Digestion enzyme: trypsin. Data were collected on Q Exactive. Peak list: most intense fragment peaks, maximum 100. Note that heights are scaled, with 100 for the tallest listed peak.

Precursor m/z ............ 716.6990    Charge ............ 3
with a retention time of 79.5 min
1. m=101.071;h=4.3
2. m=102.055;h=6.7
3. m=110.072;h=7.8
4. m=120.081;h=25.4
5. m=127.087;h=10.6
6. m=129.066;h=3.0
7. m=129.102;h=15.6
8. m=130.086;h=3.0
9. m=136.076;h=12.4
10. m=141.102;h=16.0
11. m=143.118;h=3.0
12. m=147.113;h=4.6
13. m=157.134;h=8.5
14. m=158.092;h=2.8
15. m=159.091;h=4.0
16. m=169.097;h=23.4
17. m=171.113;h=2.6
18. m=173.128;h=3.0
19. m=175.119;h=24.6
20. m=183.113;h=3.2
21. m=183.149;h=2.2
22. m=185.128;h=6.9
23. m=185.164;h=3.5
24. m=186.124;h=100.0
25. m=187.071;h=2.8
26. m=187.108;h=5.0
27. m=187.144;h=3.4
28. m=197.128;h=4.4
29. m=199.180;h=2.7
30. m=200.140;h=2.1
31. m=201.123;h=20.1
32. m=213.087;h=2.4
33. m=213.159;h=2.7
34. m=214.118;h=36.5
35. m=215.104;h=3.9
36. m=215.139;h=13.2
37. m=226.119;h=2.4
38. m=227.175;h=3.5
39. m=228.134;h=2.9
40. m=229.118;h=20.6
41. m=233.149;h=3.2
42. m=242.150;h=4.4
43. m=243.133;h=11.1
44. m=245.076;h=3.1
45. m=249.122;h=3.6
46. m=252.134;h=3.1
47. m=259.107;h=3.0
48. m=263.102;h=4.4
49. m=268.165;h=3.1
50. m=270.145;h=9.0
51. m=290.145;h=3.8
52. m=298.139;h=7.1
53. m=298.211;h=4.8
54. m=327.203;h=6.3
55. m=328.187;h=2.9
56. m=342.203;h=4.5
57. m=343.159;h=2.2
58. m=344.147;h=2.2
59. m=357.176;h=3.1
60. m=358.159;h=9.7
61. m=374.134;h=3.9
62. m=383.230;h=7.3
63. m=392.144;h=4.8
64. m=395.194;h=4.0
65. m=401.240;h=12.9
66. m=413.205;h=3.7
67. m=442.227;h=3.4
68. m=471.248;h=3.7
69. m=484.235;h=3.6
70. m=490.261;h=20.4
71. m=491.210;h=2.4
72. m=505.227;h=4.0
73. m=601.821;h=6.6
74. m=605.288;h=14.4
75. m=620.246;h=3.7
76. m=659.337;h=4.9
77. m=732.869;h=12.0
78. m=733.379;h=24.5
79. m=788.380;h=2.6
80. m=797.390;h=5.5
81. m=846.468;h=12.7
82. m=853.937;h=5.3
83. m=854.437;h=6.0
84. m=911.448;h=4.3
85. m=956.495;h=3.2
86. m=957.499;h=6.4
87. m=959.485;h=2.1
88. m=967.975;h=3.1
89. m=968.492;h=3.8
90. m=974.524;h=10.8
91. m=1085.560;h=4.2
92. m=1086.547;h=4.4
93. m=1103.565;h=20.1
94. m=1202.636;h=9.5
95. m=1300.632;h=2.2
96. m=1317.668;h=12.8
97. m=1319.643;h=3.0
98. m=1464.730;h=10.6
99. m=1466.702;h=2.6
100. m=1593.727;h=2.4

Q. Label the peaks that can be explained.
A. 175.12 [y1 +R], 290.15 [y2 +D], 490.26 [y4 +SI], 605.29 [y5 +D], 733.38 [y6 +K], 846.47 [y7 +L], 974.52 [y8 +Q], 1103.57 [y9 +E], 1202.64 [y10 +V], 601.82 [y10++], 1317.67 [y11 +D], 659.34 [y11++], 1464.73 [y12 +F], 732.87 [y12++], 797.39 [y13++ +E], 853.94 [y14++ +L], 911.45 [y15++ +D], 967.98 [y16++ +L], 214.12 [b2 +NV], 327.20 [b3 +L], 442.23 [b4 +D], 158.09 [y1-NH3], 957.50 [y8-NH3], 1085.56 [y9-H2O], 1086.55 [y9-NH3], 1300.63 [y11-NH3], 788.38 [y13-H2O++], 959.49 [y16-NH3++], 186.12 [a2], 173.13 [int(SI-CO)], 183.11 [int(SI-H2O)], 185.16 [int(VL-CO)], 187.11 [int(DV-CO)], 201.12 [int(SI)], 213.16 [int(VL)], 215.10 [int(DV)], 215.14 [int(LE-CO)], 229.12 [int(LD)], 242.15 [int(QL)], 243.13 [int(LE)], 263.10 [int(FD)], 328.19 [int(VLD)], 342.20 [int(LDL)], 344.15 [int(DVE)], 357.18 [int(VEQ)], 358.16 [int(DLE)], 374.13 [int(EFD-H2O)], 392.14 [int(EFD)], 471.25 [int(LDLE)], 491.21 [int(EFDV)], 505.23 [int(DLEF)], 101.07 [immonium Q], 102.06 [immonium E], 120.08 [immonium F], 854.44 [y14++ 13C]

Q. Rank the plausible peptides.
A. NVLDLEFDVEQLKDSIDR [almost certain]